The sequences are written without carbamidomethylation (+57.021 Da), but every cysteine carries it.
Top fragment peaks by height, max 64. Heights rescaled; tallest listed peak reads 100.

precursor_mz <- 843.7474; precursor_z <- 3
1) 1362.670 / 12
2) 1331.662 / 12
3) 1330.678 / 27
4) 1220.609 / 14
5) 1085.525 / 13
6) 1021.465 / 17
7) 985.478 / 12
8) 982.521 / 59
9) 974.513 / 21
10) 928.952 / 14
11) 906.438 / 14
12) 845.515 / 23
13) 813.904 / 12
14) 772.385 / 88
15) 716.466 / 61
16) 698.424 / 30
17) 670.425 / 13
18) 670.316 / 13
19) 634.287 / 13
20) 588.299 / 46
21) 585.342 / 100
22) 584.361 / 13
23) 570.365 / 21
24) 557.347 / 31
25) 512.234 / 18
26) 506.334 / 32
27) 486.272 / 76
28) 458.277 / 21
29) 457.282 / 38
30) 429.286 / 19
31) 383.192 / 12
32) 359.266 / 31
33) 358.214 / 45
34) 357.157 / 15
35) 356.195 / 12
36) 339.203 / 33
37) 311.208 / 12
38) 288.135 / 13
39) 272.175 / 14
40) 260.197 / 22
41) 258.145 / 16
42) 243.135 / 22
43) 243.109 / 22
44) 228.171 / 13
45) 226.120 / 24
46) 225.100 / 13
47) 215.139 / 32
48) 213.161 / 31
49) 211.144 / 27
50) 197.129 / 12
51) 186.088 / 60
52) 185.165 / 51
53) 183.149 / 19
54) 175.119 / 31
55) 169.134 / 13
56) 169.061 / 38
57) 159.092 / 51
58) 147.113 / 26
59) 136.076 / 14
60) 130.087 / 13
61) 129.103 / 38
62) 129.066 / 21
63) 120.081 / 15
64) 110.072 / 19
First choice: GQSTWLTETYAATHPIPSPSQEK 0.90
Formula: C112H169N29O38
Share of listed intensity explained: 30%
Cleavages seen: 9 of 22
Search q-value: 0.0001
Protein match: Uncharacterized protein (NCU06915, Q7S3D8)
Location: 80-102
Precursor neutral mass: 2528.220 Da
Order not fixed by the main ion series: G1-Q2, S3-W5, T7-E8, T9-A12, T13-H14, P15-I16, P17-S18, P19-E22
Fragment annotation:
y1	147.11
y5	588.30
y7	772.39
y9	982.52
y11	1220.61
y15++	813.90
y17++	928.95
y18++	985.48
b2	186.09
y1-H2O	129.10
y1-NH3	130.09
y2-H2O	258.15
b2-NH3	169.06
immonium H	110.07
immonium Y	136.08
immonium W	159.09

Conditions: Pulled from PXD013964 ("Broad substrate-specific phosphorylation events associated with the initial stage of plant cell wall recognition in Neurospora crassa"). The biological source of the sample is Neurospora crassa. Sample details: strain: FGSC 2489; genotype: wild type; medium: Vogel's salts, pre-grown on 2% sucrose; treatment: D-xylose; dose: 2 mM; time: 2 minute. Proteins were cut into peptides with trypsin. Run on Q Exactive.